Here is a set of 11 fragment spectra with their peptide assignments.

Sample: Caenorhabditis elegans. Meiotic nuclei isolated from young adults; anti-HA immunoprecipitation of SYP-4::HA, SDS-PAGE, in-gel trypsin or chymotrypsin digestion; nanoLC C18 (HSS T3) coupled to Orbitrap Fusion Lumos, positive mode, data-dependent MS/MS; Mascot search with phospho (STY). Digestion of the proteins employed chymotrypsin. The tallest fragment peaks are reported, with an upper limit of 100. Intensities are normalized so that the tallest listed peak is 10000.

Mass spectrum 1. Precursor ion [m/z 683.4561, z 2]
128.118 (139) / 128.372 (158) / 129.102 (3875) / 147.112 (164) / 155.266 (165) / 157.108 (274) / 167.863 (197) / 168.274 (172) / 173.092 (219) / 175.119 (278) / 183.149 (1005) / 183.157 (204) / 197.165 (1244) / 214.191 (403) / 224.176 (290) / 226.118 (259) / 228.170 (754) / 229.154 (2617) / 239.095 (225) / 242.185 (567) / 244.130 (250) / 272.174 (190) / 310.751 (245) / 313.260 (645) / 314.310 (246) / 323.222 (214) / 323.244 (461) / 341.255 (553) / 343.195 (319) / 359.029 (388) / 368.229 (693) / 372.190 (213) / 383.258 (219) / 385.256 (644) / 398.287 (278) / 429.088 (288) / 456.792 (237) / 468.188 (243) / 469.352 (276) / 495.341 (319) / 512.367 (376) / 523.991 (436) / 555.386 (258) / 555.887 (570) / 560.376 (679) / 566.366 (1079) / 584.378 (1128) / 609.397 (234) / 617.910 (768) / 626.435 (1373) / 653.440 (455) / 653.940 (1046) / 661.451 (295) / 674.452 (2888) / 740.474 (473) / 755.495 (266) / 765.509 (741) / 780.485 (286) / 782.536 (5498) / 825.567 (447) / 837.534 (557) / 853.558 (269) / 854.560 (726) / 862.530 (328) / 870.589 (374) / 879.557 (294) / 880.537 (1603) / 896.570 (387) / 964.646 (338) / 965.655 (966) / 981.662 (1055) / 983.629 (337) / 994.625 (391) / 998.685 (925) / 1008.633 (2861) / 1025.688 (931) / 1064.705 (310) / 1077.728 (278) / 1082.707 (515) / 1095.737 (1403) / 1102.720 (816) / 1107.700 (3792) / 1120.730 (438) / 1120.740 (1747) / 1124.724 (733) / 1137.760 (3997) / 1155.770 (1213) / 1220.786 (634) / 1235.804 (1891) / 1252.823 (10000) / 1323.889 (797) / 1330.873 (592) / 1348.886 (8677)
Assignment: KIVKDRLKRPL (confidence 99%)
Elemental formula: C62H116N20O14 | Calculated mass: 1364.8980 Da | Bonds covered: 9 of 10
Explained peaks:
214.19: a2
224.18: b2-H2O
228.17: int. VK
229.15: y2
242.19: b2
244.13: int. KD
313.26: a3
323.24: b3-H2O
341.26: b3
343.20: int. VKD
368.23: y3-NH3
383.26: y6-NH3^2
385.26: y3
398.29: int. RLK
469.35: b4
495.34: y4-H2O
560.38: b9-H2O^2
566.37: b5-H2O
584.38: b5
617.91: b10^2
626.44: y5
674.45: precursor-H2O^2
740.47: b6
765.51: y6-NH3
782.54: y6
825.57: a7
853.56: b7
879.56: y7-H2O
880.54: y7-NH3
981.66: b8
1008.63: y8-NH3
1107.70: y9-NH3
1120.73: b9-NH3
1124.72: y9
1137.76: b9
1220.79: y10-NH3

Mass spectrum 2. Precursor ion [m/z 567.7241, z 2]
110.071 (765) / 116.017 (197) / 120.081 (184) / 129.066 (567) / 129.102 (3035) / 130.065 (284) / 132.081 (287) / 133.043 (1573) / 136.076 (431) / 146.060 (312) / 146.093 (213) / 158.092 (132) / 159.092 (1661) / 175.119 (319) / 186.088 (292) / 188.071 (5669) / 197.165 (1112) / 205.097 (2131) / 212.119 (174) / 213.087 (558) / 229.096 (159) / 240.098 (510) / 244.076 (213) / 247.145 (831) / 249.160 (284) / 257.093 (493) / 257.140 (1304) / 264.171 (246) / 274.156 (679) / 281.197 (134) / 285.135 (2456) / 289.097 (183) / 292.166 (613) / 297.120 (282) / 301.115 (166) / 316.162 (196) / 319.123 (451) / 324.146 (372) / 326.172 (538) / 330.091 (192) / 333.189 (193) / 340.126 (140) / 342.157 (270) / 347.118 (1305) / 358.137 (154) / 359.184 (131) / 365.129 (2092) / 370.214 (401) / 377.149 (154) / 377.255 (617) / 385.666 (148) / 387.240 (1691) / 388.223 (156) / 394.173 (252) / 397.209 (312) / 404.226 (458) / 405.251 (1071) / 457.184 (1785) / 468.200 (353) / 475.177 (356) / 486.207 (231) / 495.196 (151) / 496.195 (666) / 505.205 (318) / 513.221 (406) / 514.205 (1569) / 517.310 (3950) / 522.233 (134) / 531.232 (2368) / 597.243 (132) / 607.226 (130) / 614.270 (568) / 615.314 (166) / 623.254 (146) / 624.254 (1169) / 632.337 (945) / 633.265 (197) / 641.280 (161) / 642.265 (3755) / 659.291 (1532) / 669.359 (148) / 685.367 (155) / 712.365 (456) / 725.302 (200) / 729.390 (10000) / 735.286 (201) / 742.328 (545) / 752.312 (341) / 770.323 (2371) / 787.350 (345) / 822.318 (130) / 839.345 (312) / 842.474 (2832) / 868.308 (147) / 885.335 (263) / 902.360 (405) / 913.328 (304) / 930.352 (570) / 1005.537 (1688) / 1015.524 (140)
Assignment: HFGDGQQC(cam)W (confidence 99%)
Elemental formula: C49H63N15O15S | Calculated mass: 1133.4349 Da | Bonds covered: 7 of 8
Explained peaks:
110.07: Imm-H
120.08: Imm-F
133.04: Imm-C(cam)
159.09: Imm-W
205.10: y1
229.10: b4^2
257.14: a2
285.14: b2
301.12: int. DGQ
324.15: b3-H2O
342.16: b3
347.12: y2-H2O
358.14: int. GDGQ
365.13: y2
377.15: b7-NH3^2
385.67: b7^2
457.18: b4
475.18: y3-H2O
486.21: a5
496.20: b5-H2O
514.21: b5
614.27: a6
624.25: b6-H2O
642.27: b6
742.33: a7
752.31: b7-H2O
770.32: b7
902.36: a8
913.33: b8-NH3
930.35: b8

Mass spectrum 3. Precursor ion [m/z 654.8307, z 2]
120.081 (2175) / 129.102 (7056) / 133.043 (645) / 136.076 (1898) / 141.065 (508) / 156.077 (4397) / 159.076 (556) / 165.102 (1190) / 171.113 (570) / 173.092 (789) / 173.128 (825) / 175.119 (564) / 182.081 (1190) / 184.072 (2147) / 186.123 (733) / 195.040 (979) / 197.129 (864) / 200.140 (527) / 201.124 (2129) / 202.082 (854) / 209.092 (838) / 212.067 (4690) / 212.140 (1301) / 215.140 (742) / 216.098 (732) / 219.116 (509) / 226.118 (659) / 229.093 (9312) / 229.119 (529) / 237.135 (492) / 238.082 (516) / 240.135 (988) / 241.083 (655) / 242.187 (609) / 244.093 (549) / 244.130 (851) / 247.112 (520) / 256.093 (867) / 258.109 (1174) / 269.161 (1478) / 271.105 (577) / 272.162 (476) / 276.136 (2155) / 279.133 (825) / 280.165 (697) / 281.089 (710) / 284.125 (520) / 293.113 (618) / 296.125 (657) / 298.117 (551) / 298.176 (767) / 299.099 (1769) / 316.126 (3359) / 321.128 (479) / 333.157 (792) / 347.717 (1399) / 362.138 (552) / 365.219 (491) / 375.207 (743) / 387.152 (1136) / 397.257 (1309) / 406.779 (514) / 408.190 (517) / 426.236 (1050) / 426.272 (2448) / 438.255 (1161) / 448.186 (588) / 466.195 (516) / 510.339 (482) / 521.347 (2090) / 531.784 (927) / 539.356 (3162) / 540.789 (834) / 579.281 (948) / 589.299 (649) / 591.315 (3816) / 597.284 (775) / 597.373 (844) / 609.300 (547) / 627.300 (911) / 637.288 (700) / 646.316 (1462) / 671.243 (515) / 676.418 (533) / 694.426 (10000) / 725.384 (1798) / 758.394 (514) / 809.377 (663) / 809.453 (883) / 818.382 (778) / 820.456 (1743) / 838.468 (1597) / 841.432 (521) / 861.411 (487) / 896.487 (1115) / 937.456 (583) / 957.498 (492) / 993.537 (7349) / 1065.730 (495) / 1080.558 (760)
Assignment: NNSPSDPSLKLH (confidence 99%)
Elemental formula: C55H89N17O20 | Calculated mass: 1307.6470 Da | Bonds covered: 10 of 11
Explained peaks:
156.08: y1
173.13: int. SL-CO
184.07: int. NS-H2O
201.12: int. SL
202.08: int. NS
212.07: b2-NH3
229.09: b2
242.19: int. LK
269.16: y2
280.17: int. PSL-H2O
298.12: b3-H2O
298.18: int. PSL
299.10: b3-NH3
316.13: b3
347.72: y6^2
387.15: int. SPSD
397.26: y3
426.27: int. PSLK
510.34: y4
531.78: y10-H2O^2
539.36: int. PSLKL
540.79: y10^2
589.30: y11-NH3^2
597.37: y5
646.32: precursor-NH3^2
676.42: y6-H2O
694.43: y6
809.45: y7
896.49: y8
993.54: y9

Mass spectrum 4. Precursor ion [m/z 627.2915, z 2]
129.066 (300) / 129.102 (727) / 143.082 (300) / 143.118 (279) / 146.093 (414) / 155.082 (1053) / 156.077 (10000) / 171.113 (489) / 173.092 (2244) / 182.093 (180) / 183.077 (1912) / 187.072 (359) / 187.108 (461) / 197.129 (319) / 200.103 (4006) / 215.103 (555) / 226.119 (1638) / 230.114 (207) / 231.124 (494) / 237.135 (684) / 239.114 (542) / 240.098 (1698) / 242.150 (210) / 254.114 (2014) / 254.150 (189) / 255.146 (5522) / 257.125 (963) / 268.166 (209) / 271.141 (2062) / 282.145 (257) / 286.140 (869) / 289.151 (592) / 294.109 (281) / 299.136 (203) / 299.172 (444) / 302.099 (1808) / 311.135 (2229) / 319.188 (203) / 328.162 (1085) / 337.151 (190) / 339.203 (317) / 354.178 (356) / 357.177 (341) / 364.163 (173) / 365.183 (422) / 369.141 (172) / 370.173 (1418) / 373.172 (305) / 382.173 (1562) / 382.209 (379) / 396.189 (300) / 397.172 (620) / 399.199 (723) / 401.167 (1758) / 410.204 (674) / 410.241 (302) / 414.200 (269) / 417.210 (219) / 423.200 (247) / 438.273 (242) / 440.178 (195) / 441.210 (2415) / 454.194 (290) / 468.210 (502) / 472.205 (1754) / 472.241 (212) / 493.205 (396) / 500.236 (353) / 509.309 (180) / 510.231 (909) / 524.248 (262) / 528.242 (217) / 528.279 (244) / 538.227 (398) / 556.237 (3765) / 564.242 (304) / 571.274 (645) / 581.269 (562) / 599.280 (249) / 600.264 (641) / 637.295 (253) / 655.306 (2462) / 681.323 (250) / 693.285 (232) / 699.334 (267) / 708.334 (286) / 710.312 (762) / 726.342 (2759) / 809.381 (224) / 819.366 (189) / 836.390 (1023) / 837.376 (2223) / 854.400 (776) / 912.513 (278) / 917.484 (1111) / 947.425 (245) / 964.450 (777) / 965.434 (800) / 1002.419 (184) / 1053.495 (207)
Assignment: EAAQQAVDADVH (confidence 99%)
Elemental formula: C51H80N16O21 | Calculated mass: 1252.5684 Da | Bonds covered: 9 of 11
Explained peaks:
143.08: int. AA
143.12: int. AV-CO
156.08: y1
171.11: int. AV
173.09: a2
183.08: b2-H2O
187.07: int. DA
187.11: int. VD-CO
200.10: int. AQ
215.10: int. VD
237.14: y2-H2O
254.11: b3-H2O
255.15: y2
257.13: int. QQ
271.14: int. AAQ
286.14: int. AVD
299.17: int. QAV
302.10: int. DAD
328.16: int. AQQ
357.18: int. AVDA
370.17: y3
382.17: b4-H2O
399.20: int. AAQQ
401.17: int. VDAD
414.20: int. QAVD
423.20: y4-H2O
441.21: y4
510.23: b5-H2O
528.24: b5
538.23: y5-H2O
556.24: y5
581.27: b6-H2O
599.28: b6
637.30: y6-H2O
655.31: y6
681.32: b7-NH3
708.33: y7-H2O
726.34: y7
836.39: y8-H2O
837.38: y8-NH3
854.40: y8
964.45: y9-H2O
965.43: y9-NH3
1053.50: y10

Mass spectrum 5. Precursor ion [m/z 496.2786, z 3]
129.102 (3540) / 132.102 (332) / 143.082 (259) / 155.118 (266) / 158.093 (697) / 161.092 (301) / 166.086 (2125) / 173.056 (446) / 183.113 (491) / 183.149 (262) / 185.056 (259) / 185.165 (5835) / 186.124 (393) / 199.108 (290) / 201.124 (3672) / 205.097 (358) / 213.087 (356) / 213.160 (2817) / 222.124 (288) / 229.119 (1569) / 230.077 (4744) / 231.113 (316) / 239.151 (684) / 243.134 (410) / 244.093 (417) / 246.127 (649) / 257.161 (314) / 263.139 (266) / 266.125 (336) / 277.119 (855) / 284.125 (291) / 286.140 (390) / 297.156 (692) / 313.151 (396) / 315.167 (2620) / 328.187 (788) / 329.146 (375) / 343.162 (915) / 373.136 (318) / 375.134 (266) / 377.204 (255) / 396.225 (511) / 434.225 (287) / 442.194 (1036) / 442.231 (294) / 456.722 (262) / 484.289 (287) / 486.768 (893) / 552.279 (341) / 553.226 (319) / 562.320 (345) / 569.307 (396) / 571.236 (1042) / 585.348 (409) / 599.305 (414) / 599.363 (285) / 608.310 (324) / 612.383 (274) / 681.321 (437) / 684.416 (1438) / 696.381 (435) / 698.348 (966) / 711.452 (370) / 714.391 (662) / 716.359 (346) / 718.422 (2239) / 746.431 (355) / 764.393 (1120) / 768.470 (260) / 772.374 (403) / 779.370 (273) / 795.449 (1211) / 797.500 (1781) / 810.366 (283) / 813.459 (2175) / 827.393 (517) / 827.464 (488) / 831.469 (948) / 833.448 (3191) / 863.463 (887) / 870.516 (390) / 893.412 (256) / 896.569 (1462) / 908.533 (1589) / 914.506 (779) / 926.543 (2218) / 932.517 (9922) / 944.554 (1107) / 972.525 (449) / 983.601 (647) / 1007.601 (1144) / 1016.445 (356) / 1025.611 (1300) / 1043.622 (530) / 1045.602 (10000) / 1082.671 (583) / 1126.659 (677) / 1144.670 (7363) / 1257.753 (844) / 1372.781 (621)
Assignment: GGDIVIVDRKGKET (confidence 99%)
Elemental formula: C63H111N19O22 | Calculated mass: 1485.8151 Da | Bonds covered: 10 of 13
Explained peaks:
230.08: b3
286.14: int. GDI
315.17: a4
328.19: int. DIV
343.16: b4
377.20: y3
434.23: y4
442.23: b5
484.29: int. IVDR
562.32: y5
718.42: y6
833.45: y7
914.51: y8-H2O
932.52: y8
1045.60: y9
1126.66: y10-H2O
1144.67: y10
1257.75: y11
1372.78: y12

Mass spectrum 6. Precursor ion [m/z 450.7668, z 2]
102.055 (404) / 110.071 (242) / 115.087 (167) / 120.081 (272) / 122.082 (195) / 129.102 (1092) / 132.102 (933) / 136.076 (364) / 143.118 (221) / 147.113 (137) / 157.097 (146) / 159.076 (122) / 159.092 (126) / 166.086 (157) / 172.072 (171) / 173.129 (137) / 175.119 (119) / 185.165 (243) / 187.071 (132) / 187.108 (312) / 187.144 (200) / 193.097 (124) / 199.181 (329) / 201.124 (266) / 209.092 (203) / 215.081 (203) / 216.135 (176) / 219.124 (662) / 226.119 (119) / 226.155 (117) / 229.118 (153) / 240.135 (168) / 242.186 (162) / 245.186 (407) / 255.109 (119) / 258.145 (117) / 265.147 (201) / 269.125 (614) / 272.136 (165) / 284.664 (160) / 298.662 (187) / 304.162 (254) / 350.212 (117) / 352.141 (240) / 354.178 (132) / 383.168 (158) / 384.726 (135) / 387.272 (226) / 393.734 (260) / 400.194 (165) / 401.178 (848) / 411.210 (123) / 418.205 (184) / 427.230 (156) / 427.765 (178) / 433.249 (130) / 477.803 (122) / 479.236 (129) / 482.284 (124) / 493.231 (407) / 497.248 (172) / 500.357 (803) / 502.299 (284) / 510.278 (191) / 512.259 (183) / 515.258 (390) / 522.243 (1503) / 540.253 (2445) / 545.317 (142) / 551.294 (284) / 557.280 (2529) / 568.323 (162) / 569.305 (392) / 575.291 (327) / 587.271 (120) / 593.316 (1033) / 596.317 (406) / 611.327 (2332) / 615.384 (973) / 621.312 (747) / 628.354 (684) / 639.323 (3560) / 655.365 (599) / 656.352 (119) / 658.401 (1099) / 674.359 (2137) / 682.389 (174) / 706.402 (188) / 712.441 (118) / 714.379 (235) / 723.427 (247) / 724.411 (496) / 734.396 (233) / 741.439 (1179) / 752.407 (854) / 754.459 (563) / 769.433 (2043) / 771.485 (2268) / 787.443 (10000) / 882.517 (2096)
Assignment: ERDRVIL (confidence 99%)
Elemental formula: C38H69N13O12 | Calculated mass: 899.5189 Da | Bonds covered: 6 of 6
Explained peaks:
102.06: a1
132.10: y1
245.19: y2
269.13: b2-NH3
383.17: b3-H2O
401.18: b3
500.36: y4
540.25: b4-NH3
557.28: b4
615.38: y5
628.35: a5
639.32: b5-NH3
656.35: b5
741.44: a6
752.41: b6-NH3
754.46: y6-NH3
769.43: b6
771.49: y6

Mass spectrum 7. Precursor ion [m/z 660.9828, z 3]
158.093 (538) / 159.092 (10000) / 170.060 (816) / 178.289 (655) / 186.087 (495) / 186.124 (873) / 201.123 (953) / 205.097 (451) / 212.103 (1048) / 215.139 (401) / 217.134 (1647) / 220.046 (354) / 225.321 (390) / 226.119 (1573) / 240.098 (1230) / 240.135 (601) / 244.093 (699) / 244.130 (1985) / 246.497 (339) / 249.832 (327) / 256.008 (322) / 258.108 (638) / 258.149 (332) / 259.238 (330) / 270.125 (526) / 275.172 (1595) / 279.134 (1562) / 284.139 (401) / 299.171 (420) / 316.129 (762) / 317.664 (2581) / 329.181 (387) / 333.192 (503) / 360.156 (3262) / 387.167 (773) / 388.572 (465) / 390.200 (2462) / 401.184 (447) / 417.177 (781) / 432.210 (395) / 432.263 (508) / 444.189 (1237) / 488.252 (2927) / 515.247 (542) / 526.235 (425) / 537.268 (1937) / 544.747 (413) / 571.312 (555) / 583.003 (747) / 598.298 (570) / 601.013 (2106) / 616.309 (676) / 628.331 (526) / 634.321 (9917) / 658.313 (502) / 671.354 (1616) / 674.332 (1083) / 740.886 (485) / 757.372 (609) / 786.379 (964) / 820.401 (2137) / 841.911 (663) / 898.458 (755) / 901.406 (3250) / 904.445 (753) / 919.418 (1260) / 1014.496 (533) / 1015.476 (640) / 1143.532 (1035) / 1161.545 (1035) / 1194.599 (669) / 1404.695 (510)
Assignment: EQFGKVDDIEWPFDKQ (confidence 90%)
Elemental formula: C91H129N21O29 | Calculated mass: 1979.9265 Da | Bonds covered: 7 of 15
Explained peaks:
159.09: Imm-W
186.12: int. GK
205.10: int. FG
240.10: b2-H2O
244.13: int. DK
258.11: b2
258.15: y2-NH3
275.17: y2
284.14: int. WP
316.13: int. EW
317.66: y5^2
333.19: int. FGK
360.16: int. PFD
387.17: b3-H2O
390.20: y3
432.26: int. FGKV
444.19: b4-H2O
488.25: int. PFDK
537.27: y4
616.31: y5-H2O
634.32: y5
671.35: b6-H2O
786.38: b7-H2O
820.40: y6
901.41: b8-H2O
919.42: b8
1014.50: b9-H2O
1015.48: b9-NH3
1143.53: b10-H2O
1161.55: b10

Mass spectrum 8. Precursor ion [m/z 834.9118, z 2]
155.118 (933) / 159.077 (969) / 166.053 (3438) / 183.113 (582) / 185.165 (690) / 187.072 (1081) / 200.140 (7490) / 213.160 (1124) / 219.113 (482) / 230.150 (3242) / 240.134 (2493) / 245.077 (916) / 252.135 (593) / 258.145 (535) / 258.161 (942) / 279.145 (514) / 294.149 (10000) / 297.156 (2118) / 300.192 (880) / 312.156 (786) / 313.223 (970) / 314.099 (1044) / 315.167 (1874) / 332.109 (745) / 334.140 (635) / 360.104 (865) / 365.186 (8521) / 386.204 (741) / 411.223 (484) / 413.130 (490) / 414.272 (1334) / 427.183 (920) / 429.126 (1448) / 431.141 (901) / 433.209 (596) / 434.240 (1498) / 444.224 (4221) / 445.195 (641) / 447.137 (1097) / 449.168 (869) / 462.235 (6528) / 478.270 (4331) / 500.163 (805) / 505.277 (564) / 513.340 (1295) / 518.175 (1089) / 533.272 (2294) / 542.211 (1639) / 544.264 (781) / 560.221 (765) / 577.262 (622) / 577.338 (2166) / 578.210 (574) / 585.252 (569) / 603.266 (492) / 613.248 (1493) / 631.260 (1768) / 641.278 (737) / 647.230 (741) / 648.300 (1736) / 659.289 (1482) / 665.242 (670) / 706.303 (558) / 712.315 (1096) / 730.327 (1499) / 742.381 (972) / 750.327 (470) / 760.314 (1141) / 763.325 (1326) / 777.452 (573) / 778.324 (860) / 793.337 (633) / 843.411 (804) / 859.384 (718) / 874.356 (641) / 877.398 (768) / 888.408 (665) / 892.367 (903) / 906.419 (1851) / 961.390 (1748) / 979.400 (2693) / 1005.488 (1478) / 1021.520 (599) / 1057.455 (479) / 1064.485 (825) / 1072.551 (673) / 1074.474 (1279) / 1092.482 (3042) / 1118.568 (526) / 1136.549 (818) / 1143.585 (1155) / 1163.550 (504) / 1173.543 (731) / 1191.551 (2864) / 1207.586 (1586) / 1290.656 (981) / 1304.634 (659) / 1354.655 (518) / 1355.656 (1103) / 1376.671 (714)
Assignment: GEKFADDESIVIAKM(ox) (confidence 99%)
Elemental formula: C72H117N17O26S | Calculated mass: 1667.8076 Da | Bonds covered: 13 of 14
Explained peaks:
159.08: a2
166.05: y1
185.17: int. IV-CO
187.07: b2
200.14: int. AK
213.16: int. IV
219.11: int. FA
230.15: y2-CH4SO
240.13: int. EK-H2O
245.08: int. DE
258.15: int. EK
294.15: y2
297.16: b3-H2O
300.19: int. SIV
313.22: int. IAK
314.10: int. DES-H2O
315.17: b3
332.11: int. DES
334.14: int. FAD
360.10: int. DDE
365.19: y3
414.27: y4-CH4SO
431.14: int. ADDE
434.24: a4
444.22: b4-H2O
445.20: int. DESI
447.14: int. DDES
449.17: int. FADD
462.24: b4
478.27: y4
505.28: a5
513.34: y5-CH4SO
533.27: b5
577.34: y5
648.30: b6
763.33: b7
777.45: y7
874.36: b8-H2O
892.37: b8
961.39: b9-H2O
979.40: b9
1021.52: y9
1064.49: a10
1072.55: y10-CH4SO
1074.47: b10-H2O
1092.48: b10
1136.55: y10
1143.59: y11-CH4SO
1163.55: a11
1173.54: b11-H2O
1191.55: b11
1207.59: y11
1290.66: y12-CH4SO
1304.63: b12
1354.66: y12

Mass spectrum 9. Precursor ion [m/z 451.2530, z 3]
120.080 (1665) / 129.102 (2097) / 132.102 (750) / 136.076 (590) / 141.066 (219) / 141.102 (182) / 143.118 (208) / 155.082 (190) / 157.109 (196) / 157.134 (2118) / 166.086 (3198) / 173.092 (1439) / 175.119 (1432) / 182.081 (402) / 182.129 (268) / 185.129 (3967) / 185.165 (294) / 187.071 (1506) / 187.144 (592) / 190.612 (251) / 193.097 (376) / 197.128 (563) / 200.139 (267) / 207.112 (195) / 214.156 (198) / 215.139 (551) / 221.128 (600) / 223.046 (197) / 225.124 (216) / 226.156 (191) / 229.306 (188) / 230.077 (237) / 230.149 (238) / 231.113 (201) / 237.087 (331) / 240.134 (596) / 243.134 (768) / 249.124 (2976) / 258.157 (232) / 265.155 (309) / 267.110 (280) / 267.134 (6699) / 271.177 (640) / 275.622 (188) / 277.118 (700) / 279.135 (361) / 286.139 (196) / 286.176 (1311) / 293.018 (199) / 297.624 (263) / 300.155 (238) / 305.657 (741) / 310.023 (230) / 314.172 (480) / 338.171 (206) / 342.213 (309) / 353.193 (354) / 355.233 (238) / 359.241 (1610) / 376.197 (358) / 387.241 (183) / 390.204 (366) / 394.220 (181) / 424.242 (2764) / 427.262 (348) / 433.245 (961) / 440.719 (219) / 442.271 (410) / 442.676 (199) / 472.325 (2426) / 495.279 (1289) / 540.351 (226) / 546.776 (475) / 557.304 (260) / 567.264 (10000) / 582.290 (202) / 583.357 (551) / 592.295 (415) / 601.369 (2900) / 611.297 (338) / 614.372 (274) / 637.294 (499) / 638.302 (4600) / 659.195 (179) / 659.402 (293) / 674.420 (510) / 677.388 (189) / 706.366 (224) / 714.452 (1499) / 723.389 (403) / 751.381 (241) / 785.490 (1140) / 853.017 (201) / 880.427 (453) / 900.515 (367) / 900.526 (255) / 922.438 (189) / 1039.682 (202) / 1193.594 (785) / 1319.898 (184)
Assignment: RGTHDALEIAIR (confidence 99%)
Elemental formula: C57H98N20O18 | Calculated mass: 1350.7368 Da | Bonds covered: 7 of 11
Explained peaks:
157.11: y1-H2O
175.12: y1
271.18: y2-NH3
275.62: b5-NH3^2
300.16: int. DAL
314.17: int. ALE
342.21: y3-NH3
359.24: y3
376.20: b7^2
440.72: b8^2
472.33: y4
567.26: b5
583.36: y5-H2O
601.37: y5
638.30: b6
714.45: y6
723.39: a7
751.38: b7
785.49: y7
880.43: b8
900.52: y8

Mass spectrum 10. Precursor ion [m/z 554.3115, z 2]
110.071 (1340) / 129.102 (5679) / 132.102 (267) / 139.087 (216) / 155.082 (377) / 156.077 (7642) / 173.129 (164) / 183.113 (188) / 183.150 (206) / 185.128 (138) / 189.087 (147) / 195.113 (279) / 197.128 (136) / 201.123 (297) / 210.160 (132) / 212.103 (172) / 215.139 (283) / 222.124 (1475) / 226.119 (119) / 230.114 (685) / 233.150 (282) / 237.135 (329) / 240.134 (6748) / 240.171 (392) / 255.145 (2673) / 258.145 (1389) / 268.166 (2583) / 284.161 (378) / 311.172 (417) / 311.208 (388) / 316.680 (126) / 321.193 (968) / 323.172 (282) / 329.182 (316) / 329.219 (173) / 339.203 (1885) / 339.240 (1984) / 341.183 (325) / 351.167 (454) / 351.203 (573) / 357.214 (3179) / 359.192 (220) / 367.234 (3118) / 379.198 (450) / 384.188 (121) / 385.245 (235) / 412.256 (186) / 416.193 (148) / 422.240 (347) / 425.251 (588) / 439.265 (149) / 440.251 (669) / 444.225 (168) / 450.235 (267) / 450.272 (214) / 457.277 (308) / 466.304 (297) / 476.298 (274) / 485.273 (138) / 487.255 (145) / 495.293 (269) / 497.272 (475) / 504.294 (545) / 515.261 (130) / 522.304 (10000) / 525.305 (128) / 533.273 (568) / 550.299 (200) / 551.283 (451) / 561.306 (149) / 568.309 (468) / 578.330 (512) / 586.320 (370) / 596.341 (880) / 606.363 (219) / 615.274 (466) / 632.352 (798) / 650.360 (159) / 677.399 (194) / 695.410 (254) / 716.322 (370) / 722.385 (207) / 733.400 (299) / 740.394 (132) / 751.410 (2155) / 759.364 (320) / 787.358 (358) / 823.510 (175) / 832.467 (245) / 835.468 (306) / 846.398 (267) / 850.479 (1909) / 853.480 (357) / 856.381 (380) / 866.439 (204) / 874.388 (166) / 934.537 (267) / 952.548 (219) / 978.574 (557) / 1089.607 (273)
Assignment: EKVTQPGLVH (confidence 99%)
Elemental formula: C49H82N14O15 | Calculated mass: 1106.6084 Da | Bonds covered: 9 of 9
Explained peaks:
110.07: Imm-H
155.08: int. PG
156.08: y1
173.13: int. VT-CO
183.11: int. VT-H2O
201.12: int. VT
212.10: int. TQ-H2O
226.12: int. QP
230.11: int. TQ
237.14: y2-H2O
240.13: b2-H2O
255.15: y2
258.15: b2
268.17: int. PGL
311.17: int. VTQ-H2O
329.18: int. VTQ
329.22: a3
339.20: b3-H2O
357.21: b3
367.23: int. PGLV
384.19: int. TQPG
425.25: y4
440.25: b4-H2O
457.28: int. KVTQ
522.30: y5
568.31: b5-H2O
586.32: b5
650.36: y6
722.39: b7-H2O
733.40: y7-H2O
740.39: b7
751.41: y7
832.47: y8-H2O
835.47: b8-H2O
850.48: y8
853.48: b8
934.54: b9-H2O
952.55: b9
978.57: y9

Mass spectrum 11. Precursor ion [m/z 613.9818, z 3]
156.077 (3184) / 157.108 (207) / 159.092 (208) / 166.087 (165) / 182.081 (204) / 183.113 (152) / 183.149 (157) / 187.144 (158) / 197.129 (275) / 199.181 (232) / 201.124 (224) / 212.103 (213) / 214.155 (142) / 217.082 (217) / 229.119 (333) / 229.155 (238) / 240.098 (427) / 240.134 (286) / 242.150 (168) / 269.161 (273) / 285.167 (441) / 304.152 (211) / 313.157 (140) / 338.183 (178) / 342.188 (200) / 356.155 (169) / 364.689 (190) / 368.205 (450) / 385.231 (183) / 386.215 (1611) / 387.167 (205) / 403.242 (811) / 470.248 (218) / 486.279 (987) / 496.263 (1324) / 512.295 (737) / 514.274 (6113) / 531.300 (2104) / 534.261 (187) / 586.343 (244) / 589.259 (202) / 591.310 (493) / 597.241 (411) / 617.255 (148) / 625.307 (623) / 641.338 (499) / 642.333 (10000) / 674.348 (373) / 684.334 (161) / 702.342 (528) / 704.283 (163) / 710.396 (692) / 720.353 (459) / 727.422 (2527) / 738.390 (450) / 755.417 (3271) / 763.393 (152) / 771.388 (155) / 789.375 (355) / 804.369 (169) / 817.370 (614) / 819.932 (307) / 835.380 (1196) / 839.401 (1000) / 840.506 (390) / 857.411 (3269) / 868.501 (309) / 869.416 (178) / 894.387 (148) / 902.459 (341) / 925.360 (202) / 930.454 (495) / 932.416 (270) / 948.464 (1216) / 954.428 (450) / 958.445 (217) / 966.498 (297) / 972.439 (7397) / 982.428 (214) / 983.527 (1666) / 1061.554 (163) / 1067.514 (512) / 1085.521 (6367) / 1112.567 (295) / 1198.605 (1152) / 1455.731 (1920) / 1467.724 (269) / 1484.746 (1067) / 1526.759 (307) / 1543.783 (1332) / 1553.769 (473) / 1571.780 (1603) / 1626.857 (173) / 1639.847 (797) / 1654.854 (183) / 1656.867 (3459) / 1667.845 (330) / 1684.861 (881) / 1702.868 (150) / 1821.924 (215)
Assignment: RGATQQILDESERSLH (confidence 99%)
Elemental formula: C75H126N26O28 | Calculated mass: 1838.9235 Da | Bonds covered: 13 of 15
Explained peaks:
156.08: y1
183.11: int. SL-H2O
201.12: int. SL
214.16: int. QI-CO
217.08: int. ES
229.12: int. LD
242.15: int. QI
269.16: y2
285.17: b3
313.16: b6-NH3^2
338.18: y3-H2O
364.69: y6^2
368.21: b4-H2O
386.22: b4
486.28: a5
496.26: b5-H2O
512.30: y4
514.27: b5
534.26: y9-H2O^2
625.31: b6-NH3
641.34: y5
642.33: b6
727.42: a7
738.39: b7-NH3
755.42: b7
839.40: y7-H2O
840.51: a8
857.41: y7
868.50: b8
954.43: y8-H2O
966.50: b9-NH3
972.44: y8
983.53: b9
1067.51: y9-H2O
1085.52: y9
1112.57: b10
1198.61: y10
1467.72: b13-NH3
1484.75: b13
1543.78: a14
1553.77: b14-H2O
1571.78: b14
1656.87: a15
1667.85: b15-NH3
1684.86: b15